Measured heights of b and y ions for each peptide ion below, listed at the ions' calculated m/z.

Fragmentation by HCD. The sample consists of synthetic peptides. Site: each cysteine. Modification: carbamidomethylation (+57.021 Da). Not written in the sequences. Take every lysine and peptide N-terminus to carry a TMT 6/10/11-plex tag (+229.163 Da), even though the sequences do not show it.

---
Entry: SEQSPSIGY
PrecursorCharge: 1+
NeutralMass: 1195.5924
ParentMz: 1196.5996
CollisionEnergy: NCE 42
mz_values: [182.081,239.103,317.202,446.245,574.303,661.335,758.388,845.420,958.504]
intensity_values: [0.030,0.070,0.570,1.000,0.800,0.330,0.040,0.100,0.020]
ion: ["y1","y2","b1","b2","b3","b4","b5","b6","b7"]

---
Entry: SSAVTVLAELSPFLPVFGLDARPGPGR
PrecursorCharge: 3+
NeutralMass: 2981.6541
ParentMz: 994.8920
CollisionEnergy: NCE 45
mz_values: [175.119,232.140,242.137,317.202,320.188,329.193,355.706,386.215,404.234,413.220,475.271,483.267,498.273,571.807,574.340,621.341,639.369,669.867,675.387,710.406,726.410,774.456,825.433,887.540,958.577,995.538,1087.620,1142.607,1200.704,1287.736,1338.728]
intensity_values: [0.120,0.010,0.030,0.140,0.010,0.260,0.230,0.070,0.230,0.020,0.620,0.430,0.010,0.010,0.590,0.010,0.020,0.030,1.000,0.120,0.020,0.820,0.010,0.340,0.200,0.020,0.170,0.010,0.030,0.010,0.020]
ion: ["y1","y2","y5++","b1","y6++","y3","y7++","y4","b2","y8++","b3","y5","y10++","y11++","b4","y12++","y6","y13++","b5","y7","y14++","b6","y8","b7","b8","y10","b9","y11","b10","b11","y13"]

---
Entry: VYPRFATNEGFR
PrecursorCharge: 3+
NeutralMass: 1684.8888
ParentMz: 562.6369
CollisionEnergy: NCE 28
mz_values: [175.119,322.187,329.239,362.175,373.232,379.209,446.766,482.284,492.302,508.251,532.808,589.830,597.804,622.294,654.351,679.336,682.862,723.342,756.396,794.379,941.448]
intensity_values: [0.720,0.060,0.210,0.080,0.670,0.770,0.070,0.090,0.520,0.100,0.110,0.340,0.150,0.220,1.000,0.300,0.690,0.280,0.690,0.190,0.290]
ion: ["y1","y2","b1","y6++","b4++","y3","b5++","b6++","b2","y4","b7++","b8++","y10++","y5","b9++","y11++","b10++","y6","b11++","y7","y8"]

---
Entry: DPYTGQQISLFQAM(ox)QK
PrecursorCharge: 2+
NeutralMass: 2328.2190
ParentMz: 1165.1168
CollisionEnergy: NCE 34
mz_values: [345.197,376.276,442.250,504.334,605.313,651.370,706.361,722.407,763.382,850.465,891.441,997.534,1019.500,1110.618,1132.584,1197.650,1219.616,1310.734,1332.700,1479.768,1607.827,1678.864]
intensity_values: [1.000,0.260,0.060,0.170,0.150,0.040,0.110,0.040,0.070,0.030,0.120,0.030,0.170,0.030,0.130,0.050,0.080,0.020,0.050,0.040,0.030,0.020]
ion: ["b1","y1","b2","y2","b3","y3","b4","y4","b5","y5","b6","y6","b7","y7","b8","y8","b9","y9","b10","b11","b12","b13"]